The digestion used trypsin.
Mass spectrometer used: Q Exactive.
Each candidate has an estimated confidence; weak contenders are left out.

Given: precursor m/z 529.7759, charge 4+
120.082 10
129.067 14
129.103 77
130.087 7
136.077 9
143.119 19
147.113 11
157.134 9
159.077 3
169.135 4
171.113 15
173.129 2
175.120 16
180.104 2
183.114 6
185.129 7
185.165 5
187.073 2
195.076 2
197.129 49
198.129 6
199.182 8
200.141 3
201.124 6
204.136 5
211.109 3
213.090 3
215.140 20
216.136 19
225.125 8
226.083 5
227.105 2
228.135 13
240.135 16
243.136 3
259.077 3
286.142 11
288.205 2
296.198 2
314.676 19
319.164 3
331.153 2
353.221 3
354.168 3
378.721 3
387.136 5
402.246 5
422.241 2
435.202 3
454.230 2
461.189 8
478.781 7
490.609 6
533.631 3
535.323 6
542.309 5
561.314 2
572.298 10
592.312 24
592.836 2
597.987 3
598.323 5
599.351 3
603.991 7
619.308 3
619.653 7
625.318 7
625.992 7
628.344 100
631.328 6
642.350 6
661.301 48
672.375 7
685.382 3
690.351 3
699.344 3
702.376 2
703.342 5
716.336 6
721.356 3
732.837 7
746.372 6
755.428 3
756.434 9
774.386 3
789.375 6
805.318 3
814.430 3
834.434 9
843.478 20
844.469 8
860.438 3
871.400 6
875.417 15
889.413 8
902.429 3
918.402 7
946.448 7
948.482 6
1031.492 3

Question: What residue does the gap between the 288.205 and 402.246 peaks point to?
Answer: The step is 114.041; asparagine (N) has residue mass 114.043 and matches it.

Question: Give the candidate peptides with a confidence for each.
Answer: EIEM[Oxidation]QREDLLSKPENIR
Probability correct: 0.99

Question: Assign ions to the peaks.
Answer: 628.344 y5 | 843.478 y7 | 215.140 a2 | 314.676 y5^2 | 175.120 y1 | 756.434 y6 | 225.125 b2-H2O | 478.781 y8^2 | 625.318 y15^3 | 490.609 y12^3 | 535.323 y9^2 | 402.246 y3 | 378.721 y6^2 | 243.136 b2 | 354.168 b3-H2O | 422.241 y7^2 | 288.205 y2 | 592.836 y10^2 | 454.230 internal PENI

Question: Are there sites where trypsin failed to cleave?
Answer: The sequence shows 1: after R6.

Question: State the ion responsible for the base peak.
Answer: Ion: y5. m/z: 628.344. Corresponds to the last 5 residues (PENIR), charge 1+.

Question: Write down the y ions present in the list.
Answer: y1, y2, y3, y5, y6, y7, y8, y9, y10, y12 and y15.

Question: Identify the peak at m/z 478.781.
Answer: The peak at m/z 478.781 belongs to y8^2, i.e. the last 8 residues (LSKPENIR), charge 2+.